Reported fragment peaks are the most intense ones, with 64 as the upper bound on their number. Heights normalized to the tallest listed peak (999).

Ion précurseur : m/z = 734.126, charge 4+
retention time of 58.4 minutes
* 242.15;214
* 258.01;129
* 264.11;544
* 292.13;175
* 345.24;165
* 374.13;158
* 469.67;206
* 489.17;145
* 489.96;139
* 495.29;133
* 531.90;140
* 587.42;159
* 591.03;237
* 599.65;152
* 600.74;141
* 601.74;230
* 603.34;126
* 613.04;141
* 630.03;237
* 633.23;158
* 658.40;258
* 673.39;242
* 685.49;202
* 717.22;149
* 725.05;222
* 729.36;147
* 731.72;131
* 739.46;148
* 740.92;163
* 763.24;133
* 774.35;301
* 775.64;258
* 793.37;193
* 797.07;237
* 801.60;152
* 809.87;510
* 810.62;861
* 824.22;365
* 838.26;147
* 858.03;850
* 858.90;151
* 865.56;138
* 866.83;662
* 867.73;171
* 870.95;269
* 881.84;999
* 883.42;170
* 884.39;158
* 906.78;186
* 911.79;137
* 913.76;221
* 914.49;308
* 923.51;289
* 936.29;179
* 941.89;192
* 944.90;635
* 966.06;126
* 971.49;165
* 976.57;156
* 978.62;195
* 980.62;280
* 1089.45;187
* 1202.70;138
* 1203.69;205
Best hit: [Carbamidomethyl]-AYATGPDKDLLLASDFNIKNPHYGQK (prob. 0.55)
Measured neutral mass: 2932.475 Da
What each peak is: a2 = 264.11, b2 = 292.13, b3-18 = 345.24, y4 = 495.29, b12(2+) = 658.40, y11(2+) = 673.39, y6 = 729.36, y13(2+) = 774.35, y14(2+) = 809.87, y22(3+) = 824.22, y23(3+) = 858.03, y15(2+) = 866.83, y24(3+) = 881.84, y8 = 971.49, b9 = 976.57, b10 = 1089.45, b11 = 1202.70

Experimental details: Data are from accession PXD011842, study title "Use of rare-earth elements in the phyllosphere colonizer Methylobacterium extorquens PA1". Taxon: Methylorubrum extorquens PA1. Sample conditions: strain: PA1; material: bacterial cells. Peptides were generated by digestion with trypsin. Peptides were fragmented with HCD and the spectra were recorded on Orbitrap Fusion. The fragment scans are low resolution (about ±0.5 m/z).